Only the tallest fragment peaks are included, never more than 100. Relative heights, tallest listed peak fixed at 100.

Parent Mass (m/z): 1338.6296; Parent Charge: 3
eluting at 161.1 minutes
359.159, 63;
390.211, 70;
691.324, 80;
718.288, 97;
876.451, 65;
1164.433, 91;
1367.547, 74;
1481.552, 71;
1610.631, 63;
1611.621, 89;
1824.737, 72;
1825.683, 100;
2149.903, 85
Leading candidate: SAAEQIDYIEELVNKYPIITIEDAMDENDWDGWK, tentative
Measured neutral mass: 4012.867 Da
Identified fragments:
- 390.211: y3+
- 691.324: y5+
- 1481.552: y12+
- 1610.631: y13+
- 1824.737: y15+
- 359.159: b4+
- 1611.621: y13+ M+1

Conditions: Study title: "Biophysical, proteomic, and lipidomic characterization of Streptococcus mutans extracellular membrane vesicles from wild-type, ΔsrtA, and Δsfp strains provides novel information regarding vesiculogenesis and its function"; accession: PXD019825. Source species: Streptococcus mutans serotype C. Conditions of this sample: material: cytoplasmic membrane; medium: Terleckyj defined medium; genotype: sfp deletion. The enzyme used for digestion was trypsin. Mass spectrometer: Q Exactive HF.